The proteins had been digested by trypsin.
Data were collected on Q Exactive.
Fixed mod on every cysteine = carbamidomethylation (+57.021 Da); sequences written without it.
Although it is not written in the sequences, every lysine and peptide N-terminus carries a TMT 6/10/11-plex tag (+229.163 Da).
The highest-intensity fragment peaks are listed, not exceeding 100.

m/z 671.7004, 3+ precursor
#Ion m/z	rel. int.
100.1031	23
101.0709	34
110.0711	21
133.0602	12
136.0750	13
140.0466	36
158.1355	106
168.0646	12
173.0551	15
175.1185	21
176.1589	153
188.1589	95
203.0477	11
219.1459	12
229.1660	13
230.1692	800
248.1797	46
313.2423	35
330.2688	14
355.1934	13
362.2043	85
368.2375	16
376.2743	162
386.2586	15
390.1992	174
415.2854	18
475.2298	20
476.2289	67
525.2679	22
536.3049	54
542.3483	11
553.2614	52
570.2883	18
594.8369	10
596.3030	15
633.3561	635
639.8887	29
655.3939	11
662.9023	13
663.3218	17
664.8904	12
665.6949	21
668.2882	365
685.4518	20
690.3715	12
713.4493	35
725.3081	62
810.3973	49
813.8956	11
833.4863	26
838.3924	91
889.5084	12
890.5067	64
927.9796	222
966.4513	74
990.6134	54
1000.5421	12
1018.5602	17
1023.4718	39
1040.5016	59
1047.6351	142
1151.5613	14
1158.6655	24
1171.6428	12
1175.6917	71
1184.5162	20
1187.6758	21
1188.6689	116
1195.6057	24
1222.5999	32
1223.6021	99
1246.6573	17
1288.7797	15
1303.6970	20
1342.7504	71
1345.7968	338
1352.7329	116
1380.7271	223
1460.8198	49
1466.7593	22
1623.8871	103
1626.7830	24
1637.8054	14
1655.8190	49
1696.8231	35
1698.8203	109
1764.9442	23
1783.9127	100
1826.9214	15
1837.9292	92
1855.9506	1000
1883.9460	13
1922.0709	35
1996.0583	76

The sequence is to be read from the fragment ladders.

The neutral mass is 2012.079 Da for the 3+ precursor at m/z 671.7004.

y series read C-terminus first; origin at water plus a proton (19.018):
y1 376.2743: +357.2565 = K(+229.16)
y2 536.3049: +160.0306 = C(+57.02)
y3 633.3561: +97.0512 = P
y4 990.6134: +357.2573 = K(+229.16)
y5 1047.6351: +57.0217 = G
y6 1175.6917: +128.0566 = Q
y7 1288.7797: +113.0880 = L/I
y8 1345.7968: +57.0171 = G
y9 1460.8198: +115.0230 = D
y10 1623.8871: +163.0673 = Y
What remains between the final y ion and the whole peptide (MH+)? 389.20 = C(+57.02) with the terminal +229.16

The b ladder begins at 1.007 (a proton) and is read from the N-terminus:
b1 390.1992: +389.1919 = C(+57.02) with the terminal +229.16
b2 553.2614: +163.0622 = Y
b3 668.2882: +115.0268 = D
b4 725.3081: +57.0199 = G
b5 838.3924: +113.0843 = L/I
b6 966.4513: +128.0589 = Q
b7 1023.4718: +57.0205 = G
b8 1380.7271: +357.2553 = K(+229.16)
b10 1637.8054: +257.0783 = perhaps C(+57.02) + P (order unknown)
Mass difference, last b ion to MH+ minus H2O: 357.27 = K(+229.16)

CYDGLQGKPCK matches; calculated mass 2012.079 Da. The steps do not tell L from I, so the letters chosen there are not shown by the ladders.

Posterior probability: 0.99
Peak identities: {"intact tag": 230.1692, "y3": 633.3561, "b3": 668.2882, "y8": 1345.7968, "b8": 1380.7271, "b1": 390.1992, "y1": 376.2743, "y5": 1047.6351, "a8": 1352.7329, "y10": 1623.8871, "b5": 838.3924, "a1": 362.2043, "b6": 966.4513, "y6": 1175.6917, "b4": 725.3081, "y4": 990.6134, "y2": 536.3049, "b2": 553.2614, "y9": 1460.8198, "b10-H2O++": 810.3973, "b7": 1023.4718, "imm(Q)": 101.0709, "y6-NH3": 1158.6655, "a2": 525.2679, "p-H2O+++": 665.6949, "internal GK": 415.2854, "y7": 1288.7797, "internal DG": 173.0551, "b10": 1637.8054, "imm(Y)": 136.0750, "y8-NH3++": 664.8904}